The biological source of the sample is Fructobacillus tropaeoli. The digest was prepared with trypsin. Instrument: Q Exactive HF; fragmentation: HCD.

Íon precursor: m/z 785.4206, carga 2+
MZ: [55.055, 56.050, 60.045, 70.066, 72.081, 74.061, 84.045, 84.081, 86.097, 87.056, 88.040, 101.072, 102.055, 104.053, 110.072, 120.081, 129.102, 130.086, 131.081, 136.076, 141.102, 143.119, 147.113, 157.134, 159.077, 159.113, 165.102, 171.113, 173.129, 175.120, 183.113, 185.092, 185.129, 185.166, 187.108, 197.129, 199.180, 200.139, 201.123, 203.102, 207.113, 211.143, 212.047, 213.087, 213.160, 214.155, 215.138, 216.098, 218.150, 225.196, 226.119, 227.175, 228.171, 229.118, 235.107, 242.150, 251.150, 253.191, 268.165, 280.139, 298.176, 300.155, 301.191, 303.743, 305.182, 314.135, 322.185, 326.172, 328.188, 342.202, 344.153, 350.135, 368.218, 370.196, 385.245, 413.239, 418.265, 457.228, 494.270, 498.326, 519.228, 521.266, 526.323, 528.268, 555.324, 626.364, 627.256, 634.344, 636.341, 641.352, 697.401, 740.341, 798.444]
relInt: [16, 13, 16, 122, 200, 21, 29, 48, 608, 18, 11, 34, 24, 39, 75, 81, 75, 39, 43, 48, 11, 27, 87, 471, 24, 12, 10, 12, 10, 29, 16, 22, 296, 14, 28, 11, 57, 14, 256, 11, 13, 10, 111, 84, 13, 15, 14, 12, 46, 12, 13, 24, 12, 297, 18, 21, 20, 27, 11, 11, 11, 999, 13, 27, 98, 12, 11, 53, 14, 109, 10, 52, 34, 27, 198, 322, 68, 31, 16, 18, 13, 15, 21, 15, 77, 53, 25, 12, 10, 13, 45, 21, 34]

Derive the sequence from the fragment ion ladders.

The neutral mass of the precursor (m/z 785.4206, 2+) is 1568.827 Da.

Reading the y ions from the C-terminus, with water plus a proton (19.018) as the start:
y1 147.113: +128.095 = K
y2 218.150: +71.037 = A
y3 305.182: +87.032 = S
y4 418.265: +113.083 = L/I
y5 555.324: +137.059 = H
y6 626.364: +71.040 = A
y7 697.401: +71.037 = A
y8 798.444: +101.043 = T
MH+ minus the last y ion: 771.39 = unidentified residues

In the b series, reading runs from the N-terminus and begins at a proton (1.007):
b2 185.129: +184.122 = a mass that would fit A + L/I
b3 300.155: +115.026 = D
b4 413.239: +113.084 = L/I
b5 526.323: +113.084 = L/I
b6 641.352: +115.029 = D

b 641.352 plus y 798.444 differs from the neutral mass plus two protons by 131.05 = M

So far the sequence reads <gap 184.122>DLLDMTAAHLSAK, with masses in place of the unread parts. L = Leu or Ile.

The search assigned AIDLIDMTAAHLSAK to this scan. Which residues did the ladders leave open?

Gap 184.122 -> AI (184.121)
The peptide's calculated mass is 1568.823 Da.

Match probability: 99%
Interpreted peaks: b3+ at 300.155 | imm L/I at 86.097 | a2+ at 157.134 | b4+ at 413.239 | ID internal at 229.118 | b2+ at 185.129 | y2-NH3+ at 201.123 | a4+ at 385.245 | IDL internal at 342.202 | y3+ at 305.182 | y1+ at 147.113 | y5+ at 555.324 | imm H at 110.072 | y1-H2O+ at 129.102 | y4+ at 418.265 | LI-CO internal at 199.180 | y6+ at 626.364 | imm K-NH3 at 84.081 | y2+ at 218.150 | y7+ at 697.401 | SA-CO internal at 131.081 | y1-NH3+ at 130.086 | imm M at 104.053 | y8+ at 798.444 | DLID internal at 457.228 | LI internal at 227.175 | SA internal at 159.077 | imm T at 74.061 | b5+ at 526.323 | HL internal at 251.150 | a5+ at 498.326 | imm S at 60.045 | y2-H2O+ at 200.139 | b6+ at 641.352 | imm D at 88.040 | AAH internal at 280.139 | AHL internal at 322.185